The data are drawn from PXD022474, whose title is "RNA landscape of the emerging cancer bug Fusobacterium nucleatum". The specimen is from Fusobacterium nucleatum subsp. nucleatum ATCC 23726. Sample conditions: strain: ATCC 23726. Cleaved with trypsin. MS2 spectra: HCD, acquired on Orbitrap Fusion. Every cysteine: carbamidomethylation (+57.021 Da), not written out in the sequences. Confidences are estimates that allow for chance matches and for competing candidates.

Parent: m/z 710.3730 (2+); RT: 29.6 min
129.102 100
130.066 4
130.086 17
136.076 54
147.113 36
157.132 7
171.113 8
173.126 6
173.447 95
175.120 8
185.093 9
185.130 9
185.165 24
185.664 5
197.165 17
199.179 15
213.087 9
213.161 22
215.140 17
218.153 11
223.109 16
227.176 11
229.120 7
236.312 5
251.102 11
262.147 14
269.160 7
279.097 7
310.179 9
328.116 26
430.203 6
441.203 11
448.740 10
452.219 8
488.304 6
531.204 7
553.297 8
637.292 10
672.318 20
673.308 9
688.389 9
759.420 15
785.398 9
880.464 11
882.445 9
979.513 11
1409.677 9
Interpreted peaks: y1 at 147.113, y2 at 310.179, y4 at 553.297, y7 at 880.464, b2 at 213.087, b3 at 328.116, b4 at 441.203, y1-18 at 129.102, y1-17 at 130.086, a2 at 185.093, imm Y at 136.076
Candidates:
1. (+26)-DADLVVLDKDYK - likely
Observed mass: 1418.731 Da